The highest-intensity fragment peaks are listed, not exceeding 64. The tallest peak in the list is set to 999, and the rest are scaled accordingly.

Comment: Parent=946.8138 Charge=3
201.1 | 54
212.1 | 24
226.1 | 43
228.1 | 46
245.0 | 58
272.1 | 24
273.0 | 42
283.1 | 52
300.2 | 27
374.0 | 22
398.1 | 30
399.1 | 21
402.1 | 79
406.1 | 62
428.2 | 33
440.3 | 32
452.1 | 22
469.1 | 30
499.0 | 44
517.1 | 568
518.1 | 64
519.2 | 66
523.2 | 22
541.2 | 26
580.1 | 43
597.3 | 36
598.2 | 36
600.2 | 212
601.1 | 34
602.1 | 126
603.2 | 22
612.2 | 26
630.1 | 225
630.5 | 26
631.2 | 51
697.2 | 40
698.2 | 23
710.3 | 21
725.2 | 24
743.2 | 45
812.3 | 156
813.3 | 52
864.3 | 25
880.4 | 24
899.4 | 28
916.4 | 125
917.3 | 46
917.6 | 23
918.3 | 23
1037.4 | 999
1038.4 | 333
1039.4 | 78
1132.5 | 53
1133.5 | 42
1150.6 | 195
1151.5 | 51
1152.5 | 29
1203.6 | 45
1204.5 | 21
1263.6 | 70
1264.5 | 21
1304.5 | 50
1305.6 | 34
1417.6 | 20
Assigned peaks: y4 (406.1) | y5 +L (519.2) | y8 +PNW (916.4) | y9(2+) +E (523.2) | y10 +S (1132.5) | y11 +A (1203.6) | y11(2+) (602.1) | y12 +T (1304.5) | y13 +L (1417.6) | b2 +AE (201.1) | b3 +V (300.2) | b4 +Q (428.2) | b7 +VGL (697.2) | a3 (272.1) | b7 13C (698.2) | y8 13C (917.3) | y10 13C (1133.5) | y11 13C (1204.5) | y12 13C (1305.6)
Top candidate: AEVQVGLQPGQGEQLTASEPNWLTTGK (90%)
Mods: none | Intensity explained: 18% | Bonds covered: 12 of 26 | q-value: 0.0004 | Precursor neutral mass: 2837.420 Da | Order not fixed by the main ion series: A1-E2, V5-L7, Q8-Q14, P20-W22, T24-K27

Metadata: Enzyme: trypsin. Acquired with HCD fragmentation. MS2 resolution: low (0.5 m/z tolerance).